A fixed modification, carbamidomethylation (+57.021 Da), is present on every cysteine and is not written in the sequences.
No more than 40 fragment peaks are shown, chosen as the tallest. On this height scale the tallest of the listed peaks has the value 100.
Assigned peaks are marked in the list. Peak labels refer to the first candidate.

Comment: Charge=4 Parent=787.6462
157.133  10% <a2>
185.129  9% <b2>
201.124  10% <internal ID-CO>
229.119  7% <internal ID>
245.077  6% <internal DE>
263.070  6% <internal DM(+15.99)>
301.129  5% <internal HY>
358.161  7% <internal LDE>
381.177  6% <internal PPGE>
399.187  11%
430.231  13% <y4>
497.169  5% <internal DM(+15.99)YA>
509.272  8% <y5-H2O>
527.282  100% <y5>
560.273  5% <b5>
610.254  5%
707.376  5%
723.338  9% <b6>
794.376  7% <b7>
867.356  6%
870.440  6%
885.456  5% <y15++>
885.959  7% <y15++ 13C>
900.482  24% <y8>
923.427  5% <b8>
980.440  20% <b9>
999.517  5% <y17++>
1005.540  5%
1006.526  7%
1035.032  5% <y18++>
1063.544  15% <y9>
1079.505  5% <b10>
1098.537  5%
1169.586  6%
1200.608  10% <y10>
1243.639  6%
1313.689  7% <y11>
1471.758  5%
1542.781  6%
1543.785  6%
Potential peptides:
1. ALIDM(+15.99)YAEGVADLDEIVLHYPYIPPGEK	almost certain, 99%
PTMs: oxidation on M5 | Monoisotopic mass: 3146.5522 Da | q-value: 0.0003 | Protein match: Glutathione S-transferase alpha-3 (Gsta3, P04904) | Position in protein: 90-117 | Measured neutral mass: 3146.556 Da | Residues the ladder does not order: A1-L2, I3-M5, D12-L13, D14-V17, P21-I23, P25-K28

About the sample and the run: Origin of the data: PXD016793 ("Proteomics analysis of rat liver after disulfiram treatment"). The specimen is from Rattus norvegicus. Sample conditions: strain: Sprague-Dawley; material: liver; treatment: none (standard diet alone); dose: 0 mg/kg body weight; medium: standard diet; time: 12 weeks. Digestion: trypsin. Fragmentation by HCD; spectra measured on Q Exactive.